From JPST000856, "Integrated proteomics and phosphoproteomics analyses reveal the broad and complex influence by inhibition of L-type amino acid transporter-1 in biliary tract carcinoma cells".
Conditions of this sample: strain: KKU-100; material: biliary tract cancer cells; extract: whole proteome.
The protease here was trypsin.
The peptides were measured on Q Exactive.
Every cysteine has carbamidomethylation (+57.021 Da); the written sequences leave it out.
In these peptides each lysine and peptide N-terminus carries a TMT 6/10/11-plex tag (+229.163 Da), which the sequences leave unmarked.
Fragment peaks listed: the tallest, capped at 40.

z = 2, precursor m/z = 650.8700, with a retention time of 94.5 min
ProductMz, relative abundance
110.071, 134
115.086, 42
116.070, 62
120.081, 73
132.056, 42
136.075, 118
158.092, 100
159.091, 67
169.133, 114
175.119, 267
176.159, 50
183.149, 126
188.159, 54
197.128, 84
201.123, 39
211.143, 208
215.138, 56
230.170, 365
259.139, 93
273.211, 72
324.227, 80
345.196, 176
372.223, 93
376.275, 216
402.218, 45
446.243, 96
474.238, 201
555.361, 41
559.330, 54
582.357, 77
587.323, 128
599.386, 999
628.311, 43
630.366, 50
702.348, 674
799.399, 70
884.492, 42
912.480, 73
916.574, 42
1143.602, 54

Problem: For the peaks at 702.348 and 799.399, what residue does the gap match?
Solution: Between the peaks lies a gap of 97.051, matching proline (P), for which the residue mass is 97.053.

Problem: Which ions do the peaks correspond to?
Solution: 158.092 is y1-17 | 175.119 is y1 | 183.149 is int(PL-28) | 197.128 is int(LT-18) | 211.143 is int(PL) | 215.138 is int(LT) | 230.170 is whole tag | 259.139 is y2-17 | 324.227 is int(PLL) | 345.196 is b1 | 372.223 is y3-17 | 446.243 is a2 | 474.238 is b2 | 559.330 is a3 | 582.357 is y5-17 | 587.323 is b3 | 599.386 is y5 | 702.348 is b4 | 799.399 is b5 | 884.492 is a6 | 912.480 is b6

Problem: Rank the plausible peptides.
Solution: DELDPLLTR - confident

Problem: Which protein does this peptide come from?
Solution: Pre-mRNA-splicing factor CWC22 homolog (CWC22, Q9HCG8), residues 120 to 128.

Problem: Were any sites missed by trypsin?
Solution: No.

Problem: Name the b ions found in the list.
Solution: b1, b2, b3, b4, b5 and b6.

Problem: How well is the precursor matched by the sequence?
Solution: The theoretical m/z is 650.8691, which gives an error of +1.3 ppm.